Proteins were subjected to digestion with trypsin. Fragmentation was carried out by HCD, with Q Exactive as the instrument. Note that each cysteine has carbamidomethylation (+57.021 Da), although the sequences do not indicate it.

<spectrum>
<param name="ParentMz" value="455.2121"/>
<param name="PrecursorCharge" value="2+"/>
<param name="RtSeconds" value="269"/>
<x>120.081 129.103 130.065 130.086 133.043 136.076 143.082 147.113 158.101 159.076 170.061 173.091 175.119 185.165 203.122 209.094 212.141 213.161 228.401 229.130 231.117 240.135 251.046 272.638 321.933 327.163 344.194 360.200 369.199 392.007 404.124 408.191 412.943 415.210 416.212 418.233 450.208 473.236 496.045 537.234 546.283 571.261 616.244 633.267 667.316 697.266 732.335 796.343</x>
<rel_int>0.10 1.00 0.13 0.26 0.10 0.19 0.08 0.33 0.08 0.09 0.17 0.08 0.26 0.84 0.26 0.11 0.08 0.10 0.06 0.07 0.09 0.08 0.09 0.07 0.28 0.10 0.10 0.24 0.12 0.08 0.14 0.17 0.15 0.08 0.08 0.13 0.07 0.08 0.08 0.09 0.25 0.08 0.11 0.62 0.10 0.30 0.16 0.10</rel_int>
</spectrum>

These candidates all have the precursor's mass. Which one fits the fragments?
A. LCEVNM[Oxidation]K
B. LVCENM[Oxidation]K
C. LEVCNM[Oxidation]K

B = LVCENM[Oxidation]K. Number of matched b and y ions: 3 for A, 6 for B and 3 for C.

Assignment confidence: 0.99
Peak annotations:
y1	147.113
y3	408.191
y4	537.234
y5	697.266
y6	796.343
b2	213.161
y1-18	129.103
y1-17	130.086
y3-64	344.194
y4-64	473.236
y5-64	633.267
y6-64	732.335
a2	185.165
int CEN	404.124
imm. C(cam)	133.043